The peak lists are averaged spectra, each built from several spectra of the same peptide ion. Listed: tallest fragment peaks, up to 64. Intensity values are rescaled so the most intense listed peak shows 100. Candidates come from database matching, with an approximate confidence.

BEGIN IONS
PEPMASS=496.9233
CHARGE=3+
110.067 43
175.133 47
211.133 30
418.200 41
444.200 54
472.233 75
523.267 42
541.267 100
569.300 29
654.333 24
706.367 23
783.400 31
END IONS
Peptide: RVSEPHELPPGDR (99%)
PTMs: none | Calculated mass: 1487.7481 Da | Explained intensity: 86% | Bonds covered: 6 of 12 | Protein: Leucine-rich repeat-containing protein 7 (Lrrc7, P70587) | Location: 1130-1142 | Organism: Rattus norvegicus
Matched peaks:
- y4, 444.200
- y5 +P, 541.267
- y6 +L, 654.333
- y7 +E, 783.400
- b4, 472.233
- b5 +P, 569.300
- b6 +H, 706.367
- b7++ +E, 418.200
- b9++ +LP, 523.267
- imm(H), 110.067

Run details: The sample is from Rattus norvegicus. Method used for fragmentation: CID.